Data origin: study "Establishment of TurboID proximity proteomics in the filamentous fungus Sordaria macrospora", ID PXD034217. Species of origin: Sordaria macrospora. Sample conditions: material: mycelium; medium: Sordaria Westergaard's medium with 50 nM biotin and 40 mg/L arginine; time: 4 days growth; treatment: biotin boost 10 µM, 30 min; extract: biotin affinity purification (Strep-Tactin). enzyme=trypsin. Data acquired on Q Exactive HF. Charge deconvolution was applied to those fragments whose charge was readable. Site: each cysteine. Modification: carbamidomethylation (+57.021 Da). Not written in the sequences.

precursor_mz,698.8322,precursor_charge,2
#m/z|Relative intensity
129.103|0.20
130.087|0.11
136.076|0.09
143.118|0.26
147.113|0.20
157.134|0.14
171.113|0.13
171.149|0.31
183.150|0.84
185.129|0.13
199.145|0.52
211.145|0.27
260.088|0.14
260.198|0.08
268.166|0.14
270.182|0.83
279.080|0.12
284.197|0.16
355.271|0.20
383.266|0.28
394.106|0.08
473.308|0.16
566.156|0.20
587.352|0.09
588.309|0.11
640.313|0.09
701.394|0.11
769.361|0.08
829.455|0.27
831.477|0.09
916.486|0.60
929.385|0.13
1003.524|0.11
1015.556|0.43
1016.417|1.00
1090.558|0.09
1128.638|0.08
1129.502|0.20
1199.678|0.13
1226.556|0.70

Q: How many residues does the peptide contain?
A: Residues: 12.

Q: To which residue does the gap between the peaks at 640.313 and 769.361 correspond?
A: The gap amounts to 129.048; the matching residue is glutamate (E) at residue mass 129.043.

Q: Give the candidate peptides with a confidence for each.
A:
1. GLPISCECGYIK - very strong

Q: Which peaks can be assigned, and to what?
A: {"y1-H2O": 129.103, "y1-NH3": 130.087, "imm Y": 136.076, "a2": 143.118, "y1": 147.113, "b2": 171.113, "y2": 260.198, "b3": 268.166, "y5": 640.313, "y6": 769.361, "y7": 929.385, "y8": 1016.417, "y9": 1129.502, "y10": 1226.556}

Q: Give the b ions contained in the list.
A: b2 and b3.

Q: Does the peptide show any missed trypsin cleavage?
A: There are none.

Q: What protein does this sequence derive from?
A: CENP-V/GFA domain-containing protein (SMACR_01049, A0A8S8ZWY5), residues 7 to 18.

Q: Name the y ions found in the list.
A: y1, y2, y5, y6, y7, y8, y9 and y10.